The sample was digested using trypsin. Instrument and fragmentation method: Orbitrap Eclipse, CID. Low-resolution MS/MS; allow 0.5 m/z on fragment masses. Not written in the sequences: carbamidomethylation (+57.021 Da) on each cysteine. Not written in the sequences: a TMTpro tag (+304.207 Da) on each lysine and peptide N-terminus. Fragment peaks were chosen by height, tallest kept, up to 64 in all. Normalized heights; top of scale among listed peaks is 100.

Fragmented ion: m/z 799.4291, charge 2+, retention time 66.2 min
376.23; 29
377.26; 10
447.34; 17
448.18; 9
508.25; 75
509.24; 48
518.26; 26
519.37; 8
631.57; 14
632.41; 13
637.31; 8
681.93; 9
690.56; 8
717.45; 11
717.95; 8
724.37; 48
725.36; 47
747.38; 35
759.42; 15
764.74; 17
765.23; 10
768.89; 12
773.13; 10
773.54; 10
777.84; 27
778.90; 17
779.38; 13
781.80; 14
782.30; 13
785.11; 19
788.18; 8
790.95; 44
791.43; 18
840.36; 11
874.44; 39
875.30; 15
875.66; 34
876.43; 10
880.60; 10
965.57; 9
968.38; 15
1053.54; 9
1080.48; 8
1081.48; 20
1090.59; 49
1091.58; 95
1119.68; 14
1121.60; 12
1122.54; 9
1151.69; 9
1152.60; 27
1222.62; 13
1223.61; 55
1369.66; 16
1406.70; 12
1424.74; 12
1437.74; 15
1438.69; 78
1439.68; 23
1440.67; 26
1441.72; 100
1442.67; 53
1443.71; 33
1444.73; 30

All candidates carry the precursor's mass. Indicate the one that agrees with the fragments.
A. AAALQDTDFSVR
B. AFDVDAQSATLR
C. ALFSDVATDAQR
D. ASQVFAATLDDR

A - AAALQDTDFSVR.

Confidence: almost certain
Annotated peaks: 508.25 [y4], 724.37 [y6], 1080.48 [y9], 1151.69 [y10], 1222.62 [y11], 376.23 [b1], 447.34 [b2], 518.26 [b3], 759.42 [b5], 874.44 [b6], 1090.59 [b8], 1406.70 [b11-NH3], 377.26 [b1 13C], 519.37 [b3 13C], 875.30 [b6 13C]